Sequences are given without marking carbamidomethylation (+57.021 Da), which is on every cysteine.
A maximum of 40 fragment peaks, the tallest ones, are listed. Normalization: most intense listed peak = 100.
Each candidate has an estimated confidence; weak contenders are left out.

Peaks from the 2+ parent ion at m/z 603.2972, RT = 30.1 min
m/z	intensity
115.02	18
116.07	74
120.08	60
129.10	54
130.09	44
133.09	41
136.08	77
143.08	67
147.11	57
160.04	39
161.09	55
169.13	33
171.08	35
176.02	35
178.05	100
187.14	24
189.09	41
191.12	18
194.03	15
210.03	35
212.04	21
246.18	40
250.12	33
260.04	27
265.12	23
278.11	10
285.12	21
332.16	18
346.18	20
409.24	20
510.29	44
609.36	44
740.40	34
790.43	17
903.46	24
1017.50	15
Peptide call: STNYMVTYVK
ID confidence: secure, 99%
Formula: C54H84N12O17S
Error: +0.0 ppm
Matched intensity: 52%
Bonds covered: 8 of 9
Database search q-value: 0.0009
Precursor neutral mass: 1204.580 Da
Order not fixed by the main ion series: S1-T2
Identified fragments: 136.08 is imm Y, 147.11 is y1, 161.09 is a2, 129.10 is y1-H2O, 609.36 is y5, 130.09 is y1-NH3, 510.29 is y4, 189.09 is b2, 246.18 is y2, 171.08 is b2-H2O, 740.40 is y6, 250.12 is internal NY-CO, 903.46 is y7, 265.12 is internal TY, 285.12 is b3-H2O, 409.24 is y3, 332.16 is internal MVT, 1017.50 is y8, 278.11 is internal NY

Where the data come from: Sample source (organism): Macrostomum lignano. Sample conditions: strain: DV1; material: adhesive footprints. Proteins were subjected to digestion with trypsin. Mass spectrometer Q Exactive, fragmentation HCD.